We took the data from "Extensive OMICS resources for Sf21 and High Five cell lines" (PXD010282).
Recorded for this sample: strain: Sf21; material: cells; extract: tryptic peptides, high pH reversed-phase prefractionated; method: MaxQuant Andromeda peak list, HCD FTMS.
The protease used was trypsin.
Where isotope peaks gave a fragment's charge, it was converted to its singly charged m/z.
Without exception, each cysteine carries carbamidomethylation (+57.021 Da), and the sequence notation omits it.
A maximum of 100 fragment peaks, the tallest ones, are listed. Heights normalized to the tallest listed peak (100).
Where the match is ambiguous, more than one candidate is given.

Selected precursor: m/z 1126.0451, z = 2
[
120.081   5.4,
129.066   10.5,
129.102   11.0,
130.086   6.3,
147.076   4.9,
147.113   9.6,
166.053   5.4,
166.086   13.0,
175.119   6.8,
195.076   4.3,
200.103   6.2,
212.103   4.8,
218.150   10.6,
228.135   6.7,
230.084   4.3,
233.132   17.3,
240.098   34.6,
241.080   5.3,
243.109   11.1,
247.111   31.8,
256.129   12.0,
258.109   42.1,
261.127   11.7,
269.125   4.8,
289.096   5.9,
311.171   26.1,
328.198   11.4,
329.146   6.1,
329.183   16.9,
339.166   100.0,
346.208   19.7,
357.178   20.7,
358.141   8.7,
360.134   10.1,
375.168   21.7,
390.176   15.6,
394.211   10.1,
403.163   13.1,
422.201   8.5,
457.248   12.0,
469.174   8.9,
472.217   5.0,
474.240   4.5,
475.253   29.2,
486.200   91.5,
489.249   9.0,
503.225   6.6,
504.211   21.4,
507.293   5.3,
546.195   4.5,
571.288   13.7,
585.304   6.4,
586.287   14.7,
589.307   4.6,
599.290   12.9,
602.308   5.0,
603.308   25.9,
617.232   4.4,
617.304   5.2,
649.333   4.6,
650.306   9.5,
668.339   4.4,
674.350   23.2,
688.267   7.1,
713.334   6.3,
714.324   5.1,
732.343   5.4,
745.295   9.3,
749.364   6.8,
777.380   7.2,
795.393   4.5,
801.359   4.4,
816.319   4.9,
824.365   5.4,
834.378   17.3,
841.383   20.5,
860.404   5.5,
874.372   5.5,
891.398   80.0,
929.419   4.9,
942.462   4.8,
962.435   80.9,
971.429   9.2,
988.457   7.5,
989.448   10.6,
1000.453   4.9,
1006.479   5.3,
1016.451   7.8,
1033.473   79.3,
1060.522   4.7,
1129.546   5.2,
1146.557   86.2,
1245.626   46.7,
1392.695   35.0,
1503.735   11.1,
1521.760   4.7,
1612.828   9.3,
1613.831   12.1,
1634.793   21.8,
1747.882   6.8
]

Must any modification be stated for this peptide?
Yes. On the peptide: oxidation on M4.

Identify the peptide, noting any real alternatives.
  EQVM(ox)INQFVLAAGCAQEQAK (99%)

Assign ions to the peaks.
| m/z | ion |
|---|---|
| 339.166 | b3-H2O |
| 486.200 | b4-H2O |
| 1146.557 | y11 |
| 962.435 | y9 |
| 891.398 | y8 |
| 1033.473 | y10 |
| 1245.626 | y12 |
| 258.109 | b2 |
| 1392.695 | y13 |
| 240.098 | b2-H2O |
| 247.111 | int(VM(ox)) |
| 475.253 | y4 |
| 603.308 | y5 |
| 674.350 | y6 |
| 1634.793 | y15 |
| 375.168 | int(QVM(ox)) |
| 504.211 | b4 |
| 357.178 | b3 |
| 841.383 | b7-H2O |
| 346.208 | y3 |
| 233.132 | int(M(ox)I-CO) |
| 834.378 | y7 |
| 329.183 | a3 |
| 390.176 | int(NQF) |
| 586.287 | y5-NH3 |
| 599.290 | b5-H2O |
| 261.127 | int(M(ox)I) |
| 328.198 | y3-H2O |
| 1503.735 | y14-NH3 |
| 243.109 | int(NQ) |
| 129.102 | y1-H2O |
| 989.448 | b8-NH3 |
| 218.150 | y2 |
| 129.066 | int(AG) |
| 360.134 | int(CAQ) |
| 147.113 | y1 |
| 489.249 | int(NQFV) |
| 1016.451 | y10-NH3 |
| 988.457 | b8-H2O |
| 1747.882 | y16 |
| 228.135 | int(QV) |
| 503.225 | int(M(ox)INQ) |
| 585.304 | y5-H2O |
| 713.334 | b6-H2O |
| 130.086 | y1-NH3 |
| 200.103 | int(AQ) |
| 329.146 | int(AQE) |
| 289.096 | int(AGC) |
| 874.372 | y8-NH3 |
| 120.081 | F immonium |
| 241.080 | b2-NH3 |
| 942.462 | b8-CH4SO |
| 474.240 | int(VM(ox)IN) |

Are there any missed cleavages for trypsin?
Zero.

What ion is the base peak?
m/z 339.166 represents b3-H2O, namely the first 3 residues (EQV), charge 1+ after loss of water.